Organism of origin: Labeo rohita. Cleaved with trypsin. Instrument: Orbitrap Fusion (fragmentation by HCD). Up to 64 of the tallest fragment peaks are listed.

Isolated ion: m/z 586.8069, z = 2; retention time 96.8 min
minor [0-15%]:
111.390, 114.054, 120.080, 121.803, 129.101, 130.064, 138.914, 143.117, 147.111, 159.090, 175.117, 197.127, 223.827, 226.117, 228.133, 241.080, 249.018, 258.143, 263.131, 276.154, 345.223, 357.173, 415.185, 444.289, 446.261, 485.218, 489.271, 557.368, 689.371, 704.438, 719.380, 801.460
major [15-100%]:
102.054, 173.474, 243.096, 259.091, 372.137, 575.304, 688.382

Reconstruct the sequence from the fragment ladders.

For the precursor at m/z 586.8069 in charge state 2+, the neutral mass is 1171.599 Da.

y series (read from the C-terminus; start 19.018, water plus a proton):
y1 147.111: +128.093 = K
y2 276.154: +129.043 = E
y4 446.261: +170.107 = a gap, perhaps A + V, or G + L/I
y5 575.304: +129.043 = E
y6 688.382: +113.078 = L/I
y7 801.460: +113.078 = L/I
Gap between the last y ion and the whole peptide (MH+): 371.15 = a stretch that the mass alone does not identify

In the b series, reading runs from the N-terminus and begins at a proton (1.007):
b1 114.054: +113.047 = A with the terminal +42.01
b2 243.096: +129.042 = E
b3 372.137: +129.041 = E
b4 485.218: +113.081 = L/I

These singly charged ions give only part of the sequence: (ac)-AEELLE[170.107 Da]EK. Mass does not tell L from I, so L stands for either.

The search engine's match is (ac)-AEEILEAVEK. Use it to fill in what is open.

170.107 Da is AV, whose residues add up to 170.106.
Its calculated mass is 1171.597 Da, and the precursor gives 1171.599.

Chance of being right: 0.99
Interpreted peaks: {"688.382": "y6", "372.137": "b3", "243.096": "b2", "575.304": "y5", "102.054": "imm E", "801.460": "y7", "276.154": "y2", "446.261": "y4", "114.054": "b1", "147.111": "y1", "485.218": "b4", "258.143": "y2-H2O", "129.101": "y1-H2O"}